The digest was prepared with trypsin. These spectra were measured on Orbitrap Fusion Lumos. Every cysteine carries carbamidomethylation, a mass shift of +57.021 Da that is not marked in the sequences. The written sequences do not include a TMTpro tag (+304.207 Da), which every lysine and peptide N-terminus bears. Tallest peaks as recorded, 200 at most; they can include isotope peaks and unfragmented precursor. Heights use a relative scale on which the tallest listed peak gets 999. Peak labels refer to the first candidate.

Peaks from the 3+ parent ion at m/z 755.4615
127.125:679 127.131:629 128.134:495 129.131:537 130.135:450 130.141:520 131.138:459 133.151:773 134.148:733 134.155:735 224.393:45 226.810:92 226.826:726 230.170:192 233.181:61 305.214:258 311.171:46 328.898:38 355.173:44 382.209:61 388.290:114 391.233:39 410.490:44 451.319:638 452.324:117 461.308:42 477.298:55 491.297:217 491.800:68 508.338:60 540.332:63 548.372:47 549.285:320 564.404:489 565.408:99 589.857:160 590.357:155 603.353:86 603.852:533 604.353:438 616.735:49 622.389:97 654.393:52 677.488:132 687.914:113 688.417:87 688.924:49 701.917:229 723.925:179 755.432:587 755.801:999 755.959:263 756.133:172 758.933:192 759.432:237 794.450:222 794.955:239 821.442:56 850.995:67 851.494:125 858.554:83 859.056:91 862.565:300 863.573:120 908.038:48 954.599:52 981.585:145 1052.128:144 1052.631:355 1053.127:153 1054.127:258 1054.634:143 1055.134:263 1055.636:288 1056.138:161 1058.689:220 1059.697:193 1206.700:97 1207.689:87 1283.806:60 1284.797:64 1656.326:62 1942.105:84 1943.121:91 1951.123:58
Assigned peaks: y1 451.319, y2 564.404, y3 677.488, y5 862.565, y7 1058.689, y9 1283.806, y10^2 858.554, b2 549.285, b3 981.585, b3^2 491.297, b5 1206.700, b5^2 603.852, b7^2 701.917, b8^2 758.933, b9^2 794.450, b10^2 850.995, PVN internal 311.171, PVNA internal 382.209, tag ion 305.214, reporter 127.125, reporter 127.131, reporter 128.134, reporter 129.131, reporter 130.135, reporter 130.141, reporter 131.138, reporter 133.151, reporter 134.148, reporter 134.155, y1+i 452.324, b3^2+i 491.800, y2+i 565.408, b5^2+i 604.353, b8^2+i 759.432, b9^2+i 794.955, b10^2+i 851.494, y10^2+i 859.056, y5+i 863.573, y7+i 1059.697
Shortlist: {"T(fo)DKPQPVNALLK": "90%"}
Calculated monoisotopic mass: 2263.3722 Da
Cleavages seen: 8 of 11
Observed mass: 2263.363 Da